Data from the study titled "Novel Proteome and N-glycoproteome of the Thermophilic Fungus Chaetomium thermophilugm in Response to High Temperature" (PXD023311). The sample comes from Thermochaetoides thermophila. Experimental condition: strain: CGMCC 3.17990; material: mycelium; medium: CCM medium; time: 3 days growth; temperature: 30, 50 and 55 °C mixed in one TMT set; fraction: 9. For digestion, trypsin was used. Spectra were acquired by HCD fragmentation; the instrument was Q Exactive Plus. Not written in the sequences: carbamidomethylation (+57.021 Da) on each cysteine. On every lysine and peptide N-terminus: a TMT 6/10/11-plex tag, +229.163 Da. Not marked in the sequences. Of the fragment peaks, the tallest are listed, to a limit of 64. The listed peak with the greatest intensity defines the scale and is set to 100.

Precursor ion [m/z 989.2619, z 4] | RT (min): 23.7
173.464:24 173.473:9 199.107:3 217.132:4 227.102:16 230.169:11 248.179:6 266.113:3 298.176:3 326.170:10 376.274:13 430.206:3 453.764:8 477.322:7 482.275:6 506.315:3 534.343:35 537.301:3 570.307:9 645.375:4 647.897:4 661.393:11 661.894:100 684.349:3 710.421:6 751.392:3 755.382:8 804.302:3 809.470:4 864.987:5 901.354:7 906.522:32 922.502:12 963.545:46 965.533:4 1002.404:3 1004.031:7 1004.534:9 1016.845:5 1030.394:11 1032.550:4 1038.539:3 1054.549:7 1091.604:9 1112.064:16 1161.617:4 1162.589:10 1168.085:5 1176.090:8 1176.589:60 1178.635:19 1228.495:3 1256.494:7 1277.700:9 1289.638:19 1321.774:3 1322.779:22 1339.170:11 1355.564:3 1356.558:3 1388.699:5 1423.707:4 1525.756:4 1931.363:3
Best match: AGPDNAPLKPPPDDYTDEPEVVSQGPFQGTK 99%
Modified residues: only the fixed ones | Intensity explained: 78% | Backbone bonds with an ion: 21 of 30 | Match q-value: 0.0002 | Source protein: Acyl-CoA thioesterase-like protein (CTHT_0014910, G0S1V0) | Precursor neutral mass: 3953.018 Da
Matched peaks: [(199.107, "internal-EP-CO"), (227.102, "internal-EP"), (230.169, "whole tag"), (326.170, "internal-PEV"), (376.274, "y1"), (430.206, "internal-QGPF"), (453.764, "y6²⁺"), (477.322, "y2"), (482.275, "y7²⁺"), (534.343, "y3"), (537.301, "y8-H2O²⁺"), (570.307, "b4"), (645.375, "y4-NH3"), (661.894, "b9²⁺"), (684.349, "b5"), (710.421, "b10²⁺"), (755.382, "b6"), (809.470, "y5"), (864.987, "b13²⁺"), (906.522, "y6"), (922.502, "b14²⁺"), (963.545, "y7"), (1004.031, "b15²⁺"), (1004.534, "b15²⁺ 13C"), (1054.549, "b16²⁺"), (1091.604, "y8"), (1112.064, "b17²⁺"), (1161.617, "y9-NH3"), (1168.085, "b18-NH3²⁺"), (1176.589, "b18²⁺"), (1178.635, "y9"), (1277.700, "y10"), (1289.638, "b20²⁺"), (1322.779, "b9"), (1339.170, "b21²⁺"), (1388.699, "b22²⁺"), (1423.707, "b23-NH3²⁺")]